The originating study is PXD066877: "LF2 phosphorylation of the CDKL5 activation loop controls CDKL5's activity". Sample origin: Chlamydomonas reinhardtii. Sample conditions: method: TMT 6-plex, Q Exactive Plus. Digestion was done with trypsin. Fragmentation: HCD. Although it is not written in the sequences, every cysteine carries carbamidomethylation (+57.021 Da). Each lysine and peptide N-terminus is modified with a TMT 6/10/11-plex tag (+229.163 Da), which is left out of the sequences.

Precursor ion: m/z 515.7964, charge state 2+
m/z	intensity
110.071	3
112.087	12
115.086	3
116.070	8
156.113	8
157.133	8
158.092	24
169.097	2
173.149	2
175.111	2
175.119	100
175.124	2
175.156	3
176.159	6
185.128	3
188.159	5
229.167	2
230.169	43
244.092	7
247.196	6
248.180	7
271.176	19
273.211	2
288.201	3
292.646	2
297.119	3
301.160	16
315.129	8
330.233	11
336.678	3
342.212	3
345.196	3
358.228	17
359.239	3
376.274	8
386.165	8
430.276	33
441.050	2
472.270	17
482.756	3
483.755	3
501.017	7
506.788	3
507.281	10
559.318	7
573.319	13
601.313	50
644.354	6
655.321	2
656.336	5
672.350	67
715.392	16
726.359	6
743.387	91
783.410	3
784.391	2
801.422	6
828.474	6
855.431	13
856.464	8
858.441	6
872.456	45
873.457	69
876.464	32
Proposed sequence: QNEAAIR
Reliability: near certain, 99%
Modified residues: only the fixed ones
Mass error: +1.2 ppm
Bond coverage: 6 of 6
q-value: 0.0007
From protein: Uncharacterized protein (CHLRE_12g529700v5, A0A2K3D4Q8)
Protein positions: 453-459
Protein's organism: Chlamydomonas reinhardtii
Marked peaks:
imm R-NH3: 112.087
int(AI-CO): 157.133
y1-NH3: 158.092
y1: 175.119
int(AI): 185.128
cleaved tag: 230.169
int(NE): 244.092
y2-NH3: 271.176
y2: 288.201
int(NEA-H2O): 297.119
int(NEA): 315.129
a1: 330.233
y3-NH3: 342.212
b1: 358.228
y3: 359.239
int(NEAA): 386.165
y4: 430.276
b2: 472.270
prec-H2O²⁺: 506.788
prec-NH3²⁺: 507.281
y5: 559.318
a3: 573.319
b3: 601.313
a4: 644.354
b4-NH3: 655.321
y6-NH3: 656.336
b4: 672.350
a5: 715.392
b5-NH3: 726.359
b5: 743.387
a6: 828.474
b6: 856.464